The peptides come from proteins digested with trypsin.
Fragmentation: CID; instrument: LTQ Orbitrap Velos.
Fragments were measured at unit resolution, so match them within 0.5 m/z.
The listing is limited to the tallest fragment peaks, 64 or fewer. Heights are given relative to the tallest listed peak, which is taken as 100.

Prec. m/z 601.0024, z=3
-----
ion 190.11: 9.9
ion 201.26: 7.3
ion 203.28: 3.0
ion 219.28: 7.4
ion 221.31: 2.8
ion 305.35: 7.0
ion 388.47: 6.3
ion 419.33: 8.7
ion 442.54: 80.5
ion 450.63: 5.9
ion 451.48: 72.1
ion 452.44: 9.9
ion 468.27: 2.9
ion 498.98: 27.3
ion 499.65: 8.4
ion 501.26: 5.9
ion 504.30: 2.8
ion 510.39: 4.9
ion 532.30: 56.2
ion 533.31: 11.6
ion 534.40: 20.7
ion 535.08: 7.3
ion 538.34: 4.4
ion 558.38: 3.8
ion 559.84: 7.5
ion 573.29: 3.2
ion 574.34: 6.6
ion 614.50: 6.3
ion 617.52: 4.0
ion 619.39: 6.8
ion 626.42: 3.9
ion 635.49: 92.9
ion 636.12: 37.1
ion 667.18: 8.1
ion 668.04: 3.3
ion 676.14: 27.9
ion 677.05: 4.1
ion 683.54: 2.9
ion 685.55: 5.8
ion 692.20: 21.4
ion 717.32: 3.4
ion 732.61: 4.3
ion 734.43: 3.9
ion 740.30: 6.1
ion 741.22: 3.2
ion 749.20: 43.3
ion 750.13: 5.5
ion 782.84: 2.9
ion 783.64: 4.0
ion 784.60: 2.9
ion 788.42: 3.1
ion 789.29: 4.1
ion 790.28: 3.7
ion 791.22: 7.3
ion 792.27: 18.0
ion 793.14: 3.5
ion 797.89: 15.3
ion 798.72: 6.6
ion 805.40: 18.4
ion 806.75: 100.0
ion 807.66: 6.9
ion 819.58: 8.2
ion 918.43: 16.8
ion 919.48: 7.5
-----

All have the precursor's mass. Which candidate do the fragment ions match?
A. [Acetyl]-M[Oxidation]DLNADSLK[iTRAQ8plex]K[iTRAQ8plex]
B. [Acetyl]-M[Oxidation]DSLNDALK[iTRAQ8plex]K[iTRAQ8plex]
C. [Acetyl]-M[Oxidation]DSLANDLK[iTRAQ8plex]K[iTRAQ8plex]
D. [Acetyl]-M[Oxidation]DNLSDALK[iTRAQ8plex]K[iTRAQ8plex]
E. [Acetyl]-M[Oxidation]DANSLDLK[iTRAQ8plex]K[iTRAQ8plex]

[Acetyl]-M[Oxidation]DNLSDALK[iTRAQ8plex]K[iTRAQ8plex], candidate D. b and y ions with a match: 13 for A, 13 for B, 10 for C, 17 for D and 10 for E.

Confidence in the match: 99%
Fragment ions:
ion	m/z
b(1)	190.11
b(3)	419.33
y(2) 2+	442.54
y(1)	451.48
y(1) isotope	452.44
y(3) 2+	498.98
b(4)	532.30
b(4) isotope	533.31
y(4) 2+	534.40
b(5)	619.39
y(6) 2+	635.49
b(9)-H2O 2+	667.18
b(9) 2+	676.14
y(7) 2+	692.20
b(6)	734.43
y(8) 2+	749.20
b(7)	805.40
y(9) 2+	806.75
b(8)	918.43
b(8) isotope	919.48